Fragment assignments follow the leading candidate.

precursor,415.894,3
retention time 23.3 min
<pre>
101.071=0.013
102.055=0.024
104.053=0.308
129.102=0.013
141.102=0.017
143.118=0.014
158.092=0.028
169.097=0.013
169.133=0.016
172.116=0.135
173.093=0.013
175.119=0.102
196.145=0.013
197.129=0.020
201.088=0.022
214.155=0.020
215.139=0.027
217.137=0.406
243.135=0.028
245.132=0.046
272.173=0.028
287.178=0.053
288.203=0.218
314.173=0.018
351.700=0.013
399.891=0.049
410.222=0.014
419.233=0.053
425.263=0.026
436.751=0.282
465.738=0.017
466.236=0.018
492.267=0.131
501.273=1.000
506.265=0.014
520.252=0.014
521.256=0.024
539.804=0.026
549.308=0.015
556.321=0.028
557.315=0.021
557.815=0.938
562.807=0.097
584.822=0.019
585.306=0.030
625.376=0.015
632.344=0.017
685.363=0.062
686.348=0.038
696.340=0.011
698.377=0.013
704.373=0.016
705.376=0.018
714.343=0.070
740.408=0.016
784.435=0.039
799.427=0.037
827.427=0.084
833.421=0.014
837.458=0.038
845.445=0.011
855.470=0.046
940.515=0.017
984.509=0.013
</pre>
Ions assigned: 175.119 (y1 +R) | 288.203 (y2 +I) | 287.178 (y4++ +RE) | 351.700 (y5++ +E) | 436.751 (y7++ +AV) | 501.273 (y8++ +E) | 557.815 (y9++ +L) | 245.132 (b2 +ML) | 158.092 (y1-NH3) | 556.321 (y4-NH3) | 685.363 (y5-NH3) | 784.435 (y6-NH3) | 855.470 (y7-NH3) | 984.509 (y8-NH3) | 492.267 (y8-H2O++) | 217.137 (a2) | 410.222 (precursor-NH3+++) | 173.093 (int. EA-CO) | 201.088 (int. EA) | 215.139 (int. LE-CO) | 243.135 (int. LE) | 314.173 (int. LEA) | 102.055 (Imm-E) | 104.053 (Imm-M)
Top candidate: MLEAVEREIR
Confidence in the match: high, 99%
Modified residues: none; Molecular formula: C52H92N16O17S; Theoretical neutral mass: 1244.6547 Da; Intensity explained: 77%; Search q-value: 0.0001; From protein: Tetratricopeptide repeat protein (Amuc_0965, B2UQR2); Measured neutral mass: 1244.660 Da
Further peaks fit a co-eluting peptide: QLPAPDSIHIR [z=3] - 425.263 (y3) | 625.376 (y5) | 740.408 (y6) | 837.458 (y7)

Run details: Species: Akkermansia muciniphila ATCC BAA-835. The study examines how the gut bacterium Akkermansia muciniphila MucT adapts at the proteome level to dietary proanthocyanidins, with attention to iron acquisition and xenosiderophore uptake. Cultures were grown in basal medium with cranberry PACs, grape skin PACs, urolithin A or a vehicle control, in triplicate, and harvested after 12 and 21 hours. Cell pellets lysed by sonication in Tris buffer, proteins reduced, alkylated and trypsin digested; peptides analysed by nanoLC-MS/MS on an nLC1000 with an Orbitrap Exploris 480. Sample details: strain: MucT (ATCC BAA-835); material: cells; medium: basal medium; treatment: vehicle control; time: 21 h. The proteins were cleaved with trypsin. MS2 spectra: HCD, acquired on Orbitrap Exploris 480.